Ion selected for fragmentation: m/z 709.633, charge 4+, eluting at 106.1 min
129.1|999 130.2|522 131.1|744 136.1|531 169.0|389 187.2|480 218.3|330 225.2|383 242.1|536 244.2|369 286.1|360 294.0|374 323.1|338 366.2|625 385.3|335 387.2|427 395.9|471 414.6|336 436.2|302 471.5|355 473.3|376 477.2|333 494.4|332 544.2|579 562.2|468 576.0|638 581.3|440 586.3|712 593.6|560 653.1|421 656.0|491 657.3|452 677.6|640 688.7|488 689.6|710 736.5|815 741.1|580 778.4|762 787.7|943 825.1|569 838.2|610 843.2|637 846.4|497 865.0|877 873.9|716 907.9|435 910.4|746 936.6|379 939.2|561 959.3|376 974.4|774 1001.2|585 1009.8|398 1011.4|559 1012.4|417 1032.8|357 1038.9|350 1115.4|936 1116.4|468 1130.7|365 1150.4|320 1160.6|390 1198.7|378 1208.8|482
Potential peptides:
- LQVEHPITECITGLDLVQEMIRVAK (near certain)
Modified residues: none
Theoretical neutral mass: 2834.5034 Da
Intensity explained: 17%
Bond coverage: 10 of 24
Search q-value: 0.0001
Source protein: Propionyl-CoA carboxylase alpha chain, mitochondrial (pcca.L, A0A1L8HH71)
Order not shown by the fragments: L1-Q2, V3-H5, P6-T8, E9-C10, I11-T12, G13-V17, E19-M20, R22-V23, A24-K25
Peak assignments: y20²⁺ at 1115.4, y13²⁺ at 736.5, y8 at 974.4, y5 at 586.3, b2 at 242.1, y7 at 846.4, y17²⁺ at 959.3, y4 at 473.3, y2 at 218.3, b10 at 1150.4

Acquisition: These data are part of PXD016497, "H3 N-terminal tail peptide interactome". The sample under study is from Xenopus laevis. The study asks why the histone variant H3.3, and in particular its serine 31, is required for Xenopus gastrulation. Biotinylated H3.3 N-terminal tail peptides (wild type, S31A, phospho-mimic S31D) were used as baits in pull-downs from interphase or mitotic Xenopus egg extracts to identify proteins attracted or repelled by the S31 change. Conditions of this sample: material: egg extract; extract: biotinylated H3.3 N-terminal tail peptide pull-down, streptavidin beads. The protein sample was treated with trypsin for digestion. Acquired on Orbitrap Fusion with HCD. Fragment masses are of low resolution, good to about 0.5 m/z.